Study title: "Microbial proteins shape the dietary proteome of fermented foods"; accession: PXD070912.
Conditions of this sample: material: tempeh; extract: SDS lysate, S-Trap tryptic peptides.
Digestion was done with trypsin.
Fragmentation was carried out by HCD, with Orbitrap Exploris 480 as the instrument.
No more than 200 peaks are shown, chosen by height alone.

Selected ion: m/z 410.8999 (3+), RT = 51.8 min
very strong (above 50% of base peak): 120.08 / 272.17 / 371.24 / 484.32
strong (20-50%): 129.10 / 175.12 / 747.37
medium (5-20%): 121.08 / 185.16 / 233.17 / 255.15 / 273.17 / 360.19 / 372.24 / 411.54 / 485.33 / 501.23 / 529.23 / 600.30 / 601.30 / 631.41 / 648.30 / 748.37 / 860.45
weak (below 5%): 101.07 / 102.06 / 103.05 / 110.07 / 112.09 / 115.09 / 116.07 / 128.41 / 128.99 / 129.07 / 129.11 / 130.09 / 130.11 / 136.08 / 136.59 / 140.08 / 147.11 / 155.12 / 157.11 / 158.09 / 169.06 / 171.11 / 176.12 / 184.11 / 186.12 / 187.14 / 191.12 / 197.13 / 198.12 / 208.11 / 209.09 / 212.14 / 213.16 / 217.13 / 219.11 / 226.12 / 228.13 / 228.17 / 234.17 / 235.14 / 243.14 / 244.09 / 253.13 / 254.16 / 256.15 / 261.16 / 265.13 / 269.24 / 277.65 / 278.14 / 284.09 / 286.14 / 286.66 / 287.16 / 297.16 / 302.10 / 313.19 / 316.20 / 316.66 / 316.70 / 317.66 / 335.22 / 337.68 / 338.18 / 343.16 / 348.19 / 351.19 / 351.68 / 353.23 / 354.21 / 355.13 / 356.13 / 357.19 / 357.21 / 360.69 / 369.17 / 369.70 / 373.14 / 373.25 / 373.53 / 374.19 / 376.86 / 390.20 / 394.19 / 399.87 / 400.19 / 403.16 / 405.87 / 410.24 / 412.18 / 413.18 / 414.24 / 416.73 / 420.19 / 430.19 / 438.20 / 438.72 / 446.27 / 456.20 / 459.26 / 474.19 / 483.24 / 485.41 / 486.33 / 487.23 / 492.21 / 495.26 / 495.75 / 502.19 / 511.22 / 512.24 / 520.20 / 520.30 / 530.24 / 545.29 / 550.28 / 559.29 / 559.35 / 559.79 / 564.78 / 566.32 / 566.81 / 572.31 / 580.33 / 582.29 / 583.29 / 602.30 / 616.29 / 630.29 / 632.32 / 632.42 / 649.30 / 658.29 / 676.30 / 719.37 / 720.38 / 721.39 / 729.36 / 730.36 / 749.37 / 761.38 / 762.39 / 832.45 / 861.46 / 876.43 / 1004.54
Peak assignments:
m/z 175.12: y1+ +R
m/z 272.17: y2+ +P
m/z 136.59: y2++
m/z 371.24: y3+ +V
m/z 186.12: y3++
m/z 484.32: y4+ +L
m/z 316.20: y5++ +F
m/z 566.32: y10++
m/z 228.17: b2+ +VK
m/z 357.21: b3+ +E
m/z 414.24: b4+ +G
m/z 265.13: b5++ +D
m/z 600.30: b6+ +A
m/z 747.37: b7+ +F
m/z 374.19: b7++
m/z 860.45: b8+ +L
m/z 157.11: y1-H2O+
m/z 158.09: y1-NH3+
m/z 254.16: y2-H2O+
m/z 255.15: y2-NH3+
m/z 353.23: y3-H2O+
m/z 354.21: y3-NH3+
m/z 512.24: b5-NH3+
m/z 582.29: b6-H2O+
m/z 729.36: b7-H2O+
m/z 719.37: a7+
m/z 832.45: a8+
m/z 185.16: int(LV-CO)
m/z 191.12: int(AF-CO)
m/z 197.13: int(VP)
m/z 213.16: int(LV)
m/z 219.11: int(AF)
m/z 233.17: int(FL-CO)
m/z 244.09: int(GDA)
m/z 261.16: int(FL)
m/z 284.09: int(EGD-H2O)
m/z 302.10: int(EGD)
m/z 373.14: int(EGDA)
m/z 430.19: int(KEGD)
m/z 102.06: E immonium
m/z 112.09: R-NH3 immonium
m/z 120.08: F immonium
m/z 129.11: R immonium
m/z 121.08: F immonium isotope
m/z 176.12: y1+ isotope
m/z 234.17: int(FL-CO) isotope
m/z 256.15: y2-NH3+ isotope
m/z 273.17: y2+ isotope
m/z 372.24: y3+ isotope
m/z 373.25: y3+ 2nd isotope
m/z 485.33: y4+ isotope
m/z 486.33: y4+ 2nd isotope
m/z 601.30: b6+ isotope
m/z 730.36: b7-H2O+ isotope
m/z 748.37: b7+ isotope
m/z 749.37: b7+ 2nd isotope
m/z 861.46: b8+ isotope
Peptide call: VKEGDAFLVPR
How sure: almost certain
Mods: none
Precursor mass error: +0.9 ppm
Share of listed intensity explained: 71%
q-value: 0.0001
Order not shown by the fragments: none
Probable second peptide in the scan: NKNPFHFNSK (3+), giving y1+ 147.11, b2+ 243.14, y3+ 348.19, b3+ 357.19, y4+ 495.26, y5+ 632.32